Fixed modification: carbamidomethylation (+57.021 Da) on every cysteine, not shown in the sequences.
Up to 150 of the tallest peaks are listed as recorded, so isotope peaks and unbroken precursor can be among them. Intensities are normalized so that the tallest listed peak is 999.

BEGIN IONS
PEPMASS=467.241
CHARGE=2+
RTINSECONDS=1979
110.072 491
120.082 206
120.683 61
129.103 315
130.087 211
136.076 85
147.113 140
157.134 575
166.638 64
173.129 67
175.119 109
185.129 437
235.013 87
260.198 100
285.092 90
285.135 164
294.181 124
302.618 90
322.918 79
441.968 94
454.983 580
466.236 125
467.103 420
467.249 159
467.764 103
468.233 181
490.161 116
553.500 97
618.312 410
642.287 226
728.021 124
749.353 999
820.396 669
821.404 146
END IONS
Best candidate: LAMENN[+0.9840]IK
ID confidence: 0.50
Runners-up: LAMEN[+0.9840]NIK (0.50)
These differ only in where the modification sits.
Matched peaks, assuming the first:
y1	147.11
y2	260.20
y5	618.31
y6	749.35
y7	820.40
b2	185.13
y1-18	129.10
y1-17	130.09
a2	157.13
internal MENN[+0.9840]	490.16
y7 iso1	821.40

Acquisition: The analysed material came from Homo sapiens. For digestion, trypsin was used. MS2 fragmentation method: HCD.